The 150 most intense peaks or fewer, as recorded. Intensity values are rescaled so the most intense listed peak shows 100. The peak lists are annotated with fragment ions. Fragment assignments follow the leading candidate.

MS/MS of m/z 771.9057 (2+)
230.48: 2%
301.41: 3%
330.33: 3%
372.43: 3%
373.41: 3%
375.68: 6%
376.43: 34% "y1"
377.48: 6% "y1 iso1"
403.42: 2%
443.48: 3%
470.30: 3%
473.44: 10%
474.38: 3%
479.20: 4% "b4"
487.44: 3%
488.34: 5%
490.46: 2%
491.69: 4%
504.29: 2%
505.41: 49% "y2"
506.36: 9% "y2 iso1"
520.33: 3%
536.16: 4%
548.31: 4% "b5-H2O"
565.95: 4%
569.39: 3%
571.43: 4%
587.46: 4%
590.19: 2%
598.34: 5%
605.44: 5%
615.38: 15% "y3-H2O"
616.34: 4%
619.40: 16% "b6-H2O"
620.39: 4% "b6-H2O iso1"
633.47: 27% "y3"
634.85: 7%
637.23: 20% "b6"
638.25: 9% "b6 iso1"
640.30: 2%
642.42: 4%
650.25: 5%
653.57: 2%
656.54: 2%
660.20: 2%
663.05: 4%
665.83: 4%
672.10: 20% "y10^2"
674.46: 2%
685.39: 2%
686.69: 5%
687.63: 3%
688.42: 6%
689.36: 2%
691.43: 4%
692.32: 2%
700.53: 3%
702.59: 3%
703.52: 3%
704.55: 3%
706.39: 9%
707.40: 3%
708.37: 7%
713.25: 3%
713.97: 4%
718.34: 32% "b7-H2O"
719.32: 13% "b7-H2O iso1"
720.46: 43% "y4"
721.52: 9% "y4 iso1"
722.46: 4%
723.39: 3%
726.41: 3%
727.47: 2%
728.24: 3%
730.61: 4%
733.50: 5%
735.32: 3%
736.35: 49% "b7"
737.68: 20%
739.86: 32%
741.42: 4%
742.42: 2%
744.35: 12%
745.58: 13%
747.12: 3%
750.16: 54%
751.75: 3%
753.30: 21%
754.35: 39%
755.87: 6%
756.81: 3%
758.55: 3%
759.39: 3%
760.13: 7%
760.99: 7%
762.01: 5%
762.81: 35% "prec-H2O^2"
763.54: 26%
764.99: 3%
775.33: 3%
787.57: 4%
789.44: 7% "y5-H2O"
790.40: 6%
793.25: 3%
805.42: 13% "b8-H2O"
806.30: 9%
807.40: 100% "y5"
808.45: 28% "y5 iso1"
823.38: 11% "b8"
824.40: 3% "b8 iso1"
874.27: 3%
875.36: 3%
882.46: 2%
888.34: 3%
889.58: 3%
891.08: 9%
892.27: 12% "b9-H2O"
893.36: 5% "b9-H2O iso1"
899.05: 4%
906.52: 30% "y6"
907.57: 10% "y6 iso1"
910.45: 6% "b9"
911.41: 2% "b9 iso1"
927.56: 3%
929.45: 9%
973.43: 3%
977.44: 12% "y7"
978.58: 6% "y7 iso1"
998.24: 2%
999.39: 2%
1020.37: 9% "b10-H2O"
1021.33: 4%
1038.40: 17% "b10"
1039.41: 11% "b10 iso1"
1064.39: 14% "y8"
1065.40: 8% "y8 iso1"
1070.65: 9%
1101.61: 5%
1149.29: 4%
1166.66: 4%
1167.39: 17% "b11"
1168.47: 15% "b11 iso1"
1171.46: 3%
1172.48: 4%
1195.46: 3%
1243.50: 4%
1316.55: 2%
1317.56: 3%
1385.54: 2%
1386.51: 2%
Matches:
* VTFMSAVSSQEK(tmt), probability 0.99
Formula: C64[13C]4H112N15[15N]O22S | Monoisotopic mass: 1541.7962 Da | Mass error: +0.4 ppm | Explained intensity: 55% | Bonds covered: 9 of 11 | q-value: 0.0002 | Species: Mus musculus | Observed mass: 1541.797 Da

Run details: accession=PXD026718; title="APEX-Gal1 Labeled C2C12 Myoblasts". Organism: Mus musculus. Conditions of this sample: strain: C2C12; material: myoblast cells; treatment: APEX-galectin-1 proximity labeling; extract: streptavidin enrichment of biotinylated proteins. Proteolytic enzyme: trypsin. Fragmentation: CID; instrument: Orbitrap Fusion. The fragment scans are low resolution (about ±0.5 m/z).